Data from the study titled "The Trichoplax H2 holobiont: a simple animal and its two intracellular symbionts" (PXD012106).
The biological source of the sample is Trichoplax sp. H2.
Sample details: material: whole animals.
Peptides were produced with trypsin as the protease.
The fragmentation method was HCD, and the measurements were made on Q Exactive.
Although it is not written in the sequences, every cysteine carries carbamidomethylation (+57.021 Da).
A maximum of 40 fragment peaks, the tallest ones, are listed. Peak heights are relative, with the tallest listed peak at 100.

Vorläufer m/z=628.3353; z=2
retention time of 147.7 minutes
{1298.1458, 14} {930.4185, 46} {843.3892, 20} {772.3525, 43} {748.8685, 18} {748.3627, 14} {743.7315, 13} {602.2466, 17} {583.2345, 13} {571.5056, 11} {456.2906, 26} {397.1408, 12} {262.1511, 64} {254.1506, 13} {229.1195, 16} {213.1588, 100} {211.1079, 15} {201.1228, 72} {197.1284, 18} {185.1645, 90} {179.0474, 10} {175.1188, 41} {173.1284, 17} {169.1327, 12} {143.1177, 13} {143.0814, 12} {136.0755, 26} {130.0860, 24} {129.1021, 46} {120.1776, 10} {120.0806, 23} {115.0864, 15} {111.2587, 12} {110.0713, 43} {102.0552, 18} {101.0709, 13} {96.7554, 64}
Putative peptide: IVLSAAVAN(-17.03)GDSR (70%)
Peak annotations:
{1298.1458, 14}(none) {930.4185, 46}(y10) {843.3892, 20}(y9) {772.3525, 43}(y8) {748.8685, 18}(none) {748.3627, 14}(none) {743.7315, 13}(none) {602.2466, 17}(y6) {583.2345, 13}(none) {571.5056, 11}(none) {456.2906, 26}(none) {397.1408, 12}(none) {262.1511, 64}(y2) {254.1506, 13}(none) {229.1195, 16}(none) {213.1588, 100}(b2) {211.1079, 15}(none) {201.1228, 72}(internal LS) {197.1284, 18}(none) {185.1645, 90}(a2) {179.0474, 10}(none) {175.1188, 41}(y1) {173.1284, 17}(internal LS-CO) {169.1327, 12}(none) {143.1177, 13}(none) {143.0814, 12}(internal AA) {136.0755, 26}(none) {130.0860, 24}(none) {129.1021, 46}(none) {120.1776, 10}(none) {120.0806, 23}(none) {115.0864, 15}(internal AA-CO) {111.2587, 12}(none) {110.0713, 43}(none) {102.0552, 18}(none) {101.0709, 13}(none) {96.7554, 64}(none)